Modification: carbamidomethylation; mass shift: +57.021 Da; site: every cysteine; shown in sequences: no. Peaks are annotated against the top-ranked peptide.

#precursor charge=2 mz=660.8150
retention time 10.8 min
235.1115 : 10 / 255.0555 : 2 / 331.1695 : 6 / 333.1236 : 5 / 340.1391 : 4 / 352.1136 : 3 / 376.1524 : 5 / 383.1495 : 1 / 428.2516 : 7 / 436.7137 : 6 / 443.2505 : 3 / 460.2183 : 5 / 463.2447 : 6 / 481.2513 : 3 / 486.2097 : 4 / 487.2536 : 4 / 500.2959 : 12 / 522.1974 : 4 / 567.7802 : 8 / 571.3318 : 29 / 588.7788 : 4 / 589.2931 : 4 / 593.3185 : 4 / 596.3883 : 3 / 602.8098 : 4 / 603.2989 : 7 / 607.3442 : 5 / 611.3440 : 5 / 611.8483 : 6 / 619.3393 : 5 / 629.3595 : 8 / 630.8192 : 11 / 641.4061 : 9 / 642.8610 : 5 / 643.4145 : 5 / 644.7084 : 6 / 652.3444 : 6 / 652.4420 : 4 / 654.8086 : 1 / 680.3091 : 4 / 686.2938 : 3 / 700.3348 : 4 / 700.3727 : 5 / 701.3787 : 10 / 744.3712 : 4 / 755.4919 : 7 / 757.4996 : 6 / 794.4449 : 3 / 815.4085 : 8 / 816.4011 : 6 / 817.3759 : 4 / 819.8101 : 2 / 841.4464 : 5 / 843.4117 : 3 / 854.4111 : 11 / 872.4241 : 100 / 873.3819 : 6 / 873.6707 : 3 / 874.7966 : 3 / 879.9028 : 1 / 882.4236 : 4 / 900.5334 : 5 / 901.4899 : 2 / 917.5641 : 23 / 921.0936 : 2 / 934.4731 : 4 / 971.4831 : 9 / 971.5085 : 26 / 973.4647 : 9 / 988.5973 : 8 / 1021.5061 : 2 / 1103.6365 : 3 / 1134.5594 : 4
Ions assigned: 500.2959 is y(4); 571.3318 is y(5) +A; 700.3727 is y(6) +E; 815.4085 is y(7) +D; 872.4241 is y(8) +G; 436.7137 is y(8)(2+); 971.4831 is y(9) +V; 1134.5594 is y(10) +Y; 567.7802 is y(10)(2+); 603.2989 is y(11)(2+) +A; 854.4111 is y(8)-H2O
Hits:
  DAYVGDEAQS(-h2o)KR (prob. 85%)
Modifications: dehydration on S10
Molecular formula: C55H85N17O21
Calculated monoisotopic mass: 1319.6106 Da
Error: +3.7 ppm
Backbone bonds with an ion: 8 of 11
Measured neutral mass: 1319.615 Da
Order not fixed by the main ion series: Q9-R12

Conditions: The proteins were cleaved with trypsin. Tandem mass spectra were obtained on timsTOF Pro.